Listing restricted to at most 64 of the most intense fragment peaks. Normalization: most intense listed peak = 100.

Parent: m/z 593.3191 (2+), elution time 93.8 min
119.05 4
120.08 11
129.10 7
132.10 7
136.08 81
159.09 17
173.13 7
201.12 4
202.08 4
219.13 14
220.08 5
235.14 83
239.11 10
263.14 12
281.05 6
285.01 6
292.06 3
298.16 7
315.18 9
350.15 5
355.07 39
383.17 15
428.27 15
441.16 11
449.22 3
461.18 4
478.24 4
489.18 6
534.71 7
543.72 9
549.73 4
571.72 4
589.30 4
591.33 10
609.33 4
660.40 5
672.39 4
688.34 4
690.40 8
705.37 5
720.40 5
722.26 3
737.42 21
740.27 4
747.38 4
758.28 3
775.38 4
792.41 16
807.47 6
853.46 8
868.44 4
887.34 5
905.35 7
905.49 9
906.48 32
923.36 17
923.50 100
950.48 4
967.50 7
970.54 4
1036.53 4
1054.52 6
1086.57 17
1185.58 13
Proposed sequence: VYWKIYNSI - 99%
Modifications: none
Formula: C59H84N12O14
Calculated mass: 1184.6230 Da
Explained intensity: 63%
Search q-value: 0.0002
From protein: Splicing factor 3B subunit 1 (SF3B1, O75533)
Organism: Homo sapiens
Labelled peaks: y1 = 132.10; Y immonium = 136.08; W immonium = 159.09; y2-H2O = 201.12; int(NS) = 202.08; y2 = 219.13; a2 = 235.14; b2 = 263.14; int(WK) = 315.18; int(YW) = 350.15; int(WKI) = 428.27; b3 = 449.22; int(YWKI) = 591.33; y5 = 609.33; b5-H2O = 672.39; b5 = 690.40; y6-NH3 = 720.40; y6 = 737.42; b6 = 853.46; y7-H2O = 905.49; y7-NH3 = 906.48; y7 = 923.50; b7-NH3 = 950.48; b7 = 967.50; b8-H2O = 1036.53; y8 = 1086.57

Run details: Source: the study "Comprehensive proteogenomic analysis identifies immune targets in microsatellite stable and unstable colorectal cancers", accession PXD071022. Taxonomy: Homo sapiens. Sample conditions: material: primary tumor tissue (large intestine); clinical group: colorectal adenocarcinoma; extract: HLA class I peptides (W6/32 immunoprecipitation). There was no protease digestion in this experiment. Data were collected on Orbitrap Ascend.